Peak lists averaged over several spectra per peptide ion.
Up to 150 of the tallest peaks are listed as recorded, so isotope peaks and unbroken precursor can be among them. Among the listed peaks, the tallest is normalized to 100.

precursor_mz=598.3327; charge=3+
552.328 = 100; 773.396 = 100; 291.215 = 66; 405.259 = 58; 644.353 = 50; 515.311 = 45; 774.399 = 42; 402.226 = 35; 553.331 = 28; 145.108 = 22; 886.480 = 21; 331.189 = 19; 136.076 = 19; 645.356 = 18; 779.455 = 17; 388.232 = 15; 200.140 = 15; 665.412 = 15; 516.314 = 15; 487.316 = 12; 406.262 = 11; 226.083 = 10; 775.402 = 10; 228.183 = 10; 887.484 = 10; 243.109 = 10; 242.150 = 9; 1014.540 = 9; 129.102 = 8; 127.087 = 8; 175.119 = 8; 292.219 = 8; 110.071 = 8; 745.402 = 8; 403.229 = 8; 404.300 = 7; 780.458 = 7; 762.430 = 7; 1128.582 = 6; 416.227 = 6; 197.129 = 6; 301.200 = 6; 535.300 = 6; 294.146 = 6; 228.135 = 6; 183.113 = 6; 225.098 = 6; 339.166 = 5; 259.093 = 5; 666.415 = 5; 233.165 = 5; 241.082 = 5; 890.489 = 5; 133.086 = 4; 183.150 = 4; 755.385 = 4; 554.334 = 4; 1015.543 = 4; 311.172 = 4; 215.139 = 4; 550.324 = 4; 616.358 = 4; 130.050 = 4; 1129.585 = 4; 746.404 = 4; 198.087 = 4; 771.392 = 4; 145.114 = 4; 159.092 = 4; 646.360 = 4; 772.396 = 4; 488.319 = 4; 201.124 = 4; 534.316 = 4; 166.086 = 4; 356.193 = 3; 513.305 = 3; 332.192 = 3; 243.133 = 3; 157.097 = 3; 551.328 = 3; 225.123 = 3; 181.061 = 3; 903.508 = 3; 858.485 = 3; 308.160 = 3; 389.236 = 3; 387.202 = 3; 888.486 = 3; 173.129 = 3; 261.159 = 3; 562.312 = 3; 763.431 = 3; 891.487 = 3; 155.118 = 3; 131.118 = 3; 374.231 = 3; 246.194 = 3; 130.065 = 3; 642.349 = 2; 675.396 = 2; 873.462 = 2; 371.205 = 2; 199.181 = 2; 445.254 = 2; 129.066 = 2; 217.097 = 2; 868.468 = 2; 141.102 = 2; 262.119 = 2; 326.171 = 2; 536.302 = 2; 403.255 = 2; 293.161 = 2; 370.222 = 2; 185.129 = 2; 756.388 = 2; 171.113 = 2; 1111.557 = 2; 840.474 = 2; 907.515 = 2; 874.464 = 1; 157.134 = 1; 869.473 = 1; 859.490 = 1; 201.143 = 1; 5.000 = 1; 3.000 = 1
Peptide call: (+144.10)-WAIEELQNIFNK(+144.10) - high
Elemental formula: C78[13C]6H129N19[15N]2O22; Calculated mass: 1791.9763 Da; Matched intensity: 80%; Residues the ladder does not order: none
Assigned peaks:
145.11 whole tag
157.13 internal-AI-CO
159.09 imm W
185.13 internal-AI
200.14 internal-NI-CO
201.14 internal-NI-CO isotope
215.14 internal-IE-CO
225.12 internal-IE-H2O
228.14 internal-NI
233.17 internal-IF-CO
241.08 internal-EE-H2O
242.15 internal-LQ
243.11 internal-QN
243.13 internal-IE
259.09 internal-EE
261.16 internal-IF
262.12 internal-FN
291.22 y1
292.22 y1 isotope
331.19 b1
332.19 b1 isotope
356.19 internal-LQN
374.23 a2
388.23 y2-NH3
389.24 y2-NH3 isotope
402.23 b2
403.23 b2 isotope
405.26 y2
406.26 y2 isotope
487.32 a3
488.32 a3 isotope
515.31 b3
516.31 b3 isotope
534.32 y3-H2O
535.30 y3-NH3
536.30 y3-NH3 isotope
552.33 y3
553.33 y3 isotope
554.33 y3 2nd isotope
616.36 a4
644.35 b4
645.36 b4 isotope
646.36 b4 2nd isotope
665.41 y4
666.42 y4 isotope
745.40 a5
746.40 a5 isotope
755.39 b5-H2O
756.39 b5-H2O isotope
762.43 y5-NH3
763.43 y5-NH3 isotope
773.40 b5
774.40 b5 isotope
775.40 b5 2nd isotope
779.46 y5
780.46 y5 isotope
858.49 a6
859.49 a6 isotope
868.47 b6-H2O
869.47 b6-H2O isotope
886.48 b6
887.48 b6 isotope
888.49 b6 2nd isotope
890.49 y6-NH3
891.49 y6-NH3 isotope
907.52 y6
1014.54 b7
1015.54 b7 isotope
1111.56 b8-NH3
1128.58 b8
1129.59 b8 isotope

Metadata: Sample from Plasmodium falciparum. Ions fragmented via HCD.